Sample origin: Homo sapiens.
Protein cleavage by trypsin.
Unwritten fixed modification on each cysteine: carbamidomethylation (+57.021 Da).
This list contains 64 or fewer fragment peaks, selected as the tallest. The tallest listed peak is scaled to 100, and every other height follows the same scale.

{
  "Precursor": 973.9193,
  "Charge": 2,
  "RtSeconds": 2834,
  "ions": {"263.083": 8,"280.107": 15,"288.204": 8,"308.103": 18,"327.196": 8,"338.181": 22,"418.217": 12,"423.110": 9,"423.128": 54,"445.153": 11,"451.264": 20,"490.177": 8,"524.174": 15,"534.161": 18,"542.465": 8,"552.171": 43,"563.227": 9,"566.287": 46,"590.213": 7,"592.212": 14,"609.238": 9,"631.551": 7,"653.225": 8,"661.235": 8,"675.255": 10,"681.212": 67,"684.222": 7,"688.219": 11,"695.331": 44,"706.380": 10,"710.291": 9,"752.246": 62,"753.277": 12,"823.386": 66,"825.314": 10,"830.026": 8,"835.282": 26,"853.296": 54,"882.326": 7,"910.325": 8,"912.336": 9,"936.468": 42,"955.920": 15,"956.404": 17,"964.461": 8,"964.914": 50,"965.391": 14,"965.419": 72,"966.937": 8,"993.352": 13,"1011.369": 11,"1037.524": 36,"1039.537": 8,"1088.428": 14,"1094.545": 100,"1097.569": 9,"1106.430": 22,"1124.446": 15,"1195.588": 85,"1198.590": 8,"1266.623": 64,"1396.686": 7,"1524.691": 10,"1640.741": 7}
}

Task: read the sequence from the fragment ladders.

Precursor m/z = 973.9193, charge = 2+, neutral mass = 1945.824 Da.

For the y series, read from the C-terminus and start from water plus a proton (19.018):
y2 288.204: +269.186 = perhaps L/I + R (order unknown)
y3 451.264: +163.060 = Y
y4 566.287: +115.023 = D
y5 695.331: +129.044 = E
y6 823.386: +128.055 = Q
y7 936.468: +113.082 = L/I
y8 1037.524: +101.056 = T
y9 1094.545: +57.021 = G
y10 1195.588: +101.043 = T
y11 1266.623: +71.035 = A
y13 1524.691: +258.068 = maybe E + E
Step from the final y ion to the whole peptide (MH+): 422.14 = an unresolved gap

The b ladder begins at 1.007 (a proton) and is read from the N-terminus:
b2 308.103: +307.096 = perhaps C(+57.02) + F (order unknown)
b3 423.128: +115.025 = D
b4 552.171: +129.043 = E
b5 681.212: +129.041 = E
b6 752.246: +71.034 = A
b7 853.296: +101.050 = T
b8 910.325: +57.029 = G
b9 1011.369: +101.044 = T
b10 1124.446: +113.077 = L/I

From these steps alone: [gap 307.096]DEEATGTLQEDY[gap 269.186]. L stands for leucine or isoleucine, which have the same mass.

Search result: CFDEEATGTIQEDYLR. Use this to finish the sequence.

- C(cam)F: calculated 307.099, observed 307.096
- LR: calculated 269.185, observed 269.186
The whole peptide comes to 1945.836 Da, against 1945.824 measured.

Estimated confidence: confident, 99%
Explained peaks: 280.107 a(2) | 288.204 y(2) | 308.103 b(2) | 423.128 b(3) | 445.153 DEEA internal | 451.264 y(3) | 524.174 a(4) | 534.161 b(4)-H2O | 552.171 b(4) | 566.287 y(4) | 681.212 b(5) | 695.331 y(5) | 752.246 b(6) | 823.386 y(6) | 835.282 b(7)-H2O | 853.296 b(7) | 882.326 a(8) | 910.325 b(8) | 936.468 y(7) | 964.914 p-H2O²⁺ | 965.419 p-NH3²⁺ | 993.352 b(9)-H2O | 1011.369 b(9) | 1037.524 y(8) | 1094.545 y(9) | 1106.430 b(10)-H2O | 1124.446 b(10) | 1195.588 y(10) | 1266.623 y(11) | 1524.691 y(13)